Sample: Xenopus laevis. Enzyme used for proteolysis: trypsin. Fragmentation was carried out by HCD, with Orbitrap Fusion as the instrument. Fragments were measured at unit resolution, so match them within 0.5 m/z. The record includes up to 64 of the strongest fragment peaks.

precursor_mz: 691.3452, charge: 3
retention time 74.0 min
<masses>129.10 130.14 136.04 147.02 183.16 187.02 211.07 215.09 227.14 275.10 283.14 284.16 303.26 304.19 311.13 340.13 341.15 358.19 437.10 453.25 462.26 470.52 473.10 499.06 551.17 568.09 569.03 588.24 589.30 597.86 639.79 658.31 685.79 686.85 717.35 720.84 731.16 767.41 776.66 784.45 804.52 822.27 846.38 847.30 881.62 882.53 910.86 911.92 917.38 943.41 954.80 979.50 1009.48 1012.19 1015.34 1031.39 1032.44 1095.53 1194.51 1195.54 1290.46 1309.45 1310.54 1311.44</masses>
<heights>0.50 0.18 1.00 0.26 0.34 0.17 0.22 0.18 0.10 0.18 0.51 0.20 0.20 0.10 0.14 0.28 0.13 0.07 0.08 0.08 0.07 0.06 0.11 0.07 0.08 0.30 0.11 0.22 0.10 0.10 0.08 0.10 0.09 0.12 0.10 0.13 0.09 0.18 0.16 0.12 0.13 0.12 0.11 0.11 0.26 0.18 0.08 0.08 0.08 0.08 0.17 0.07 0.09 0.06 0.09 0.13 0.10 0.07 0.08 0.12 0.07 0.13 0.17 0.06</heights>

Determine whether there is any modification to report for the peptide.
Modifications to report: none.

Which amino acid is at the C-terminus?
K, lysine.

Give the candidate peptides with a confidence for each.
#1 FYPLEIDYGQEEDVVKK (almost certain, 99%)

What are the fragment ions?
147.02 (y1), 275.10 (y2), 473.10 (y4), 588.24 (y5), 717.35 (y6), 846.38 (y7), 1031.39 (y9), 1194.51 (y10), 597.86 (y10²⁺), 1309.45 (y11), 776.66 (y13²⁺), 881.62 (y15²⁺), 311.13 (b2), 129.10 (y1-H2O), 767.41 (y13-H2O²⁺), 283.14 (a2), 136.04 (Y immonium), 589.30 (y5+i), 1032.44 (y9+i)